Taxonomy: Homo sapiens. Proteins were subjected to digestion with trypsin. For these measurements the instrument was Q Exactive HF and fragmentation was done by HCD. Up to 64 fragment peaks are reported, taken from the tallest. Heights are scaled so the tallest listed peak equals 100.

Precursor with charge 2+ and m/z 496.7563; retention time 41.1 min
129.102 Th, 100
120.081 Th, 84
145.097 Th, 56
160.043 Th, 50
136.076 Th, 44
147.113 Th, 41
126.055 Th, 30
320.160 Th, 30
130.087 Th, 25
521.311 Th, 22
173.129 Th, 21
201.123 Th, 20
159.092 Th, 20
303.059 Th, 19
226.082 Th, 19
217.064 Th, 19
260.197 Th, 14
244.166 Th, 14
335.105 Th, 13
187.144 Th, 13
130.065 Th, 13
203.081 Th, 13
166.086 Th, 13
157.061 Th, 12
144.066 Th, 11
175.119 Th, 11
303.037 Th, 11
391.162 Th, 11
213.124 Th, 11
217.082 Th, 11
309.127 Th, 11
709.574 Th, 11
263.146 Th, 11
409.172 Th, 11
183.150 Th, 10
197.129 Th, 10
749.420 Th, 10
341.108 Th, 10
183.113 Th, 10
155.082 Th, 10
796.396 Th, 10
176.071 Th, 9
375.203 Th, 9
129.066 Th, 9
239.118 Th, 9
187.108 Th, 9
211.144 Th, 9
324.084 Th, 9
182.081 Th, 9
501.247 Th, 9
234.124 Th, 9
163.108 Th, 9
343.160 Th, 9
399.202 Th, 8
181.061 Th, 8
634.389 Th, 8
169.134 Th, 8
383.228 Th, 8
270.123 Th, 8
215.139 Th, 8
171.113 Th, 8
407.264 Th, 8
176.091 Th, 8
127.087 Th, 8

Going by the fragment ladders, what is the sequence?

Since the precursor at m/z 496.7563 has charge 2+, its neutral mass is 991.498 Da.

y series, reading in from the C-terminus, initial value water plus a proton (19.018):
y1 147.113: +128.095 = K
y2 260.197: +113.084 = L/I
y3 407.264: +147.067 = F
y4 521.311: +114.047 = N
y5 634.389: +113.078 = L/I
y6 749.420: +115.031 = D
Interval from the last y ion to the full peptide (MH+): 243.09 = a gap consistent with D + Q, or E + N, or G + W

What the steps support is [243.09]DLNFLK; they leave the rest open. Read L as L or I.

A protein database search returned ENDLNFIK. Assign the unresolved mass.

243.09 = EN (calculated 243.086)
The whole peptide comes to 991.497 Da, against 991.498 measured.

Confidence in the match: 0.99
Fragment matches: 120.081 immonium F | 129.102 y1-H2O | 130.087 y1-NH3 | 147.113 y1 | 226.082 b2-H2O | 260.197 y2 | 341.108 b3-H2O | 343.160 internal-NDL | 375.203 internal-LNF | 407.264 y3 | 521.311 y4 | 634.389 y5 | 749.420 y6